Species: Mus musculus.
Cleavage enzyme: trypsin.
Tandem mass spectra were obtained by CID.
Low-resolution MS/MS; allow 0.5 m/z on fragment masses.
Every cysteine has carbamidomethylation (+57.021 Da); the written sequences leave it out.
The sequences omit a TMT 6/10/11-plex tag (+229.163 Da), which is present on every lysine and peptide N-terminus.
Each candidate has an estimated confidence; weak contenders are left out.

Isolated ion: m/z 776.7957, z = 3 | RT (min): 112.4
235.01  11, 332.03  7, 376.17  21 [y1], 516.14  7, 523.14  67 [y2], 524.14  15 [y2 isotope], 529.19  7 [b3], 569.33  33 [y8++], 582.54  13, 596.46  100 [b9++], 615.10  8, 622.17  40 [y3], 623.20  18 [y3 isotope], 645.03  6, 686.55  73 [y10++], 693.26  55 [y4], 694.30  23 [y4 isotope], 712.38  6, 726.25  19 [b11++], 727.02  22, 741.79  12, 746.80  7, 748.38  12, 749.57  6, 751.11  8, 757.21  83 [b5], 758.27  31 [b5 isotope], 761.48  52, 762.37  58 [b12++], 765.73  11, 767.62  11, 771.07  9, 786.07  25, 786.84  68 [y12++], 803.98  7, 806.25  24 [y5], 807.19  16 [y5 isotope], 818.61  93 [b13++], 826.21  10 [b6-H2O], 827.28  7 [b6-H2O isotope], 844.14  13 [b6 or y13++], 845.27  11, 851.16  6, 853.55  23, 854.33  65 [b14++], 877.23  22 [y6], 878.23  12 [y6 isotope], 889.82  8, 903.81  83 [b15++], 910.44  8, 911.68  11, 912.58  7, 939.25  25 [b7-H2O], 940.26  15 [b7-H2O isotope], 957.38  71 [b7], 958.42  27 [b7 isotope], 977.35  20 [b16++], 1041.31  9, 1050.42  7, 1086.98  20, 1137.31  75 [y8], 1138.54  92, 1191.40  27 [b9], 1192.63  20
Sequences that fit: {"SVILDSLPHPYAIAVFK": 0.99}
Modifications: only the fixed ones; Elemental formula: C106[13C]8H180N22[15N]2O27; Calculated monoisotopic mass: 2327.3659 Da; Mass error: -0.3 ppm; Matched intensity: 74%; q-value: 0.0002; Observed mass: 2327.365 Da